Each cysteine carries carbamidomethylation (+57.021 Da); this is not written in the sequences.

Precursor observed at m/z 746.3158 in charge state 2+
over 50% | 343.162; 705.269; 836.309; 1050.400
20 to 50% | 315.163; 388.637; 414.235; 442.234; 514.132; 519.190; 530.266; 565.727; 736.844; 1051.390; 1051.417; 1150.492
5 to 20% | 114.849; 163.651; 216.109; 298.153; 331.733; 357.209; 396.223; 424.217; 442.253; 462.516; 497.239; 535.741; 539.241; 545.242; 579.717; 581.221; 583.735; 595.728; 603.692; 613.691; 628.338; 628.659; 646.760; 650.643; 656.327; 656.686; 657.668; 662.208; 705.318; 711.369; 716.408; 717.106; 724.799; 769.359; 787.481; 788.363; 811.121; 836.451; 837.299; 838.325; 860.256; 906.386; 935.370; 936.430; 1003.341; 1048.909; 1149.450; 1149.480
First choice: GDGLVDVMWEY[+79.9663]K
Posterior probability: 0.99
Chemical formula: C64H95N14O23PS
Calculated monoisotopic mass: 1490.6153 Da
Mass error: +1.2 ppm
Matched intensity: 43%
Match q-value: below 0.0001
Protein: CD2 antigen cytoplasmic tail-binding protein 2 (CD2BP2, O95400)
Protein positions: 275-286
Species: Homo sapiens
Residues the ladder does not order: G1-L4, E10-K12
Fragment annotation:
343.16,b4
414.24,a5
424.22,b5-H2O
442.23,b5
519.19,y3
539.24,b6-H2O
628.34,a7
656.33,b7
705.27,y4
769.36,b8-H2O
836.31,y5
935.37,y6
1050.40,y7
1149.48,y8
1150.49,y8 isotope

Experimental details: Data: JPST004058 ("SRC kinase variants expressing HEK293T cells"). In terms of species, the sample is from Homo sapiens. Recorded for this sample: strain: HEK293T; material: cell lysate; extract: TiO2 phosphopeptide enrichment. The peptides come from proteins digested with trypsin.